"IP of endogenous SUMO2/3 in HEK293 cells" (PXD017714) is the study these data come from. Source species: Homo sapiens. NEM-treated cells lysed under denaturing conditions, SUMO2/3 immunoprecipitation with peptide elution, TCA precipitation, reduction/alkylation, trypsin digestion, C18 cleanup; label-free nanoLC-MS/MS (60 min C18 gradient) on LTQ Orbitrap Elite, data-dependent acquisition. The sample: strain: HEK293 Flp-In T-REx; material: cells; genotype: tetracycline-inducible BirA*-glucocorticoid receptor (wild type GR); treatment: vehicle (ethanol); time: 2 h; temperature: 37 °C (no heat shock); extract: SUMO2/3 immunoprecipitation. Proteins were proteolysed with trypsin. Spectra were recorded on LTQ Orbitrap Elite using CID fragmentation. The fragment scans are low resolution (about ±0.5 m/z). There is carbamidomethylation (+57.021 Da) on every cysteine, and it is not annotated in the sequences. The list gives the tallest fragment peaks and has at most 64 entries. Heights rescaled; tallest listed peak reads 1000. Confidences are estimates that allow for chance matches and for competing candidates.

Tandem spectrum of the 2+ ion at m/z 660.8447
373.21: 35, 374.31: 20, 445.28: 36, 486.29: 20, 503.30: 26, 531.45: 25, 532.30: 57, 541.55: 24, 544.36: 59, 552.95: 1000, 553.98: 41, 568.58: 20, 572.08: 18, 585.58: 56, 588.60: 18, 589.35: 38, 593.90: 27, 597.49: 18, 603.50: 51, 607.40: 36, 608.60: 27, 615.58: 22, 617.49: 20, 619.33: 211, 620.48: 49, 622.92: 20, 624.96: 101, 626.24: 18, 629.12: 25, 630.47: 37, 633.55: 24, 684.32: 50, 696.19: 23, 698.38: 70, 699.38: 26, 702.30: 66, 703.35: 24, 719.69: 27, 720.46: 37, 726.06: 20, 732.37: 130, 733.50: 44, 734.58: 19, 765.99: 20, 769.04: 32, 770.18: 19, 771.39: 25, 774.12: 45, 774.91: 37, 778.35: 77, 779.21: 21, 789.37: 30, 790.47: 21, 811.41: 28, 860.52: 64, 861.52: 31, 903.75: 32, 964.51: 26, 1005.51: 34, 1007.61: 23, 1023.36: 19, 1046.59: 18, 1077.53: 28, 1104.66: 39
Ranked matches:
1) DTPFQISSAVQK: almost certain
Modified residues: none
Formula: C58H93N15O20
Cleavages seen: 8 of 11
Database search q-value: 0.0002
Protein's organism: Homo sapiens
Order not fixed by the main ion series: D1-T2, A9-V10, Q11-K12
Explained peaks: 445.28 -> y4+ | 532.30 -> y5+ | 619.33 -> y6+ | 732.37 -> y7+ | 860.52 -> y8+ | 1007.61 -> y9+ | 1104.66 -> y10+ | 552.95 -> y10++ | 589.35 -> b5+ | 702.30 -> b6+ | 789.37 -> b7+ | 1046.59 -> b10+ | 684.32 -> b6-H2O+ | 771.39 -> b7-H2O+ | 620.48 -> y6+ iso1 | 703.35 -> b6+ iso1 | 733.50 -> y7+ iso1 | 861.52 -> y8+ iso1